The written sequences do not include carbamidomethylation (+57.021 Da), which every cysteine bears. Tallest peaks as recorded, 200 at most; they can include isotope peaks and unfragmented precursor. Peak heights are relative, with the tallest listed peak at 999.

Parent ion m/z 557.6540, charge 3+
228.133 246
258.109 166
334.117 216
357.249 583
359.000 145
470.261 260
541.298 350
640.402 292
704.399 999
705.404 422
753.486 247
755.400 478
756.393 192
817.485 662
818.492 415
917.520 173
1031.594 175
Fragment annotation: 357.249: y3 +PLK | 704.399: y6 +SM[+15.9949]L | 817.485: y7 +L | 470.261: b5 | 541.298: b6 +A | 755.400: b8 +VD | 640.402: y6-CH4SO | 753.486: y7-CH4SO | 228.133: internal-GAV | 258.109: internal-EGA | 705.404: y6+i | 818.492: y7+i
Candidate peptides:
1. LEGAVAVDVLSM[+15.9949]LPLK | fairly confident
Theoretical neutral mass: 1669.9324 Da
Share of listed intensity explained: 85%
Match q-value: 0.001
Protein: Vitellogenin (RvY_01073-1, A0A1D1UL42)
Residues: 511-526
Species: Ramazzottius varieornatus
Neutral mass: 1669.940 Da
Order not fixed by the main ion series: L1-V5, V7-D8, S11-L13, P14-K16

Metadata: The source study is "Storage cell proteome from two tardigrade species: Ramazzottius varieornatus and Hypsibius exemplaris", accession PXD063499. Organisms in this study: Ramazzottius varieornatus and Hypsibius exemplaris. Sample conditions: material: storage cells; treatment: starved 48 h. The peptides come from proteins digested with trypsin. Fragmentation: HCD; instrument: Orbitrap Exploris 480.